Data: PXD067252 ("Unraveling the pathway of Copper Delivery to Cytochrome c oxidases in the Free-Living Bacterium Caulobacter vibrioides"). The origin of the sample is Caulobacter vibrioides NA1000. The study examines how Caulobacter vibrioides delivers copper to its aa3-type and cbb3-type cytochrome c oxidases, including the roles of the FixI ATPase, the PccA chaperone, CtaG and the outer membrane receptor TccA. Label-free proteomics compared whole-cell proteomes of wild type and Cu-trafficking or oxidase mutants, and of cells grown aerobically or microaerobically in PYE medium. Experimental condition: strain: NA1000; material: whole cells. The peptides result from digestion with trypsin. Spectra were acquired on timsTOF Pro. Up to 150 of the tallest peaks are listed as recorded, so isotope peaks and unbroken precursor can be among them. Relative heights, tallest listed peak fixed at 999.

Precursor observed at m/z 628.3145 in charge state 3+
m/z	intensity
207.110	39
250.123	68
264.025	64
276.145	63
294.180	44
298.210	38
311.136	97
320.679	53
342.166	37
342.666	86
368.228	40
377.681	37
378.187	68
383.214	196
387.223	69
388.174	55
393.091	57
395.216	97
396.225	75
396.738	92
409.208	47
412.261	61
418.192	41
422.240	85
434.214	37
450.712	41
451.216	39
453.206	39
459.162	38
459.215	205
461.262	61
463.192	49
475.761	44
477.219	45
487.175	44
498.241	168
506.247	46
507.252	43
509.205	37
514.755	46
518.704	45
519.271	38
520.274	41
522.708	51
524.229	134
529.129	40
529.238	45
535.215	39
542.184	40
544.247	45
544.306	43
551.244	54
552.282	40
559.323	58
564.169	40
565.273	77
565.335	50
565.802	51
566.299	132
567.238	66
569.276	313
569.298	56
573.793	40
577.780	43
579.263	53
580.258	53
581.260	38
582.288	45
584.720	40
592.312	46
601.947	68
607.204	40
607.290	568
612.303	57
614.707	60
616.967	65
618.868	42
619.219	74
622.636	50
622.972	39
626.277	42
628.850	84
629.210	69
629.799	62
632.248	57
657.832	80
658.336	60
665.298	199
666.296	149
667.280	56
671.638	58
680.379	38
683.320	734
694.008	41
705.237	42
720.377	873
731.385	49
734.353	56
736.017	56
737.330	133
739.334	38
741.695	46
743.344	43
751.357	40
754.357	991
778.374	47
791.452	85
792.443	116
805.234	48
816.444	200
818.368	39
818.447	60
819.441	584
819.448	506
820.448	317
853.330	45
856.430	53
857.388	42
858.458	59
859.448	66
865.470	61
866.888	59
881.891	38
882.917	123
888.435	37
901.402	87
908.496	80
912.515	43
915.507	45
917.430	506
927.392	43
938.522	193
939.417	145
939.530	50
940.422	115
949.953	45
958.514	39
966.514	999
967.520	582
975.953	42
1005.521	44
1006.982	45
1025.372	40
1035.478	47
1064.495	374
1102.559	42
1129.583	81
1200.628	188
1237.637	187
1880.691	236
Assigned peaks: 383.214: y3 +AHR, 498.241: y4 +D, 569.276: y5 +A, 683.320: y6 +N, 342.166: y6^2, 754.357: y7 +A, 377.681: y7^2, 917.430: y8 +Y, 459.215: y8^2, 1064.495: y9 +F, 582.288: y10^2 +V, 395.216: b3 +THR, 607.290: b5 +PD, 720.377: b6 +I, 819.448: b7 +V, 966.514: b8 +F, 1129.583: b9 +Y, 1200.628: b10 +A, 657.832: b11^2 +N, 737.330: y7-17, 524.229: y9-17^2, 882.917: y15-17^2, 378.187: b3-17, 791.452: a7, 938.522: a8, 622.636: prec-17^3, 506.247: int. HRPD, 622.972: prec-17^3+i, 658.336: b11^2+i, 820.448: b7+i, 939.530: a8+i, 967.520: b8+i
Peptide candidates:
- THRPDIVFYANADAHR, probability 0.65
- THRPDLVFYANADAHR, probability 0.30
Neutral mass: 1881.922 Da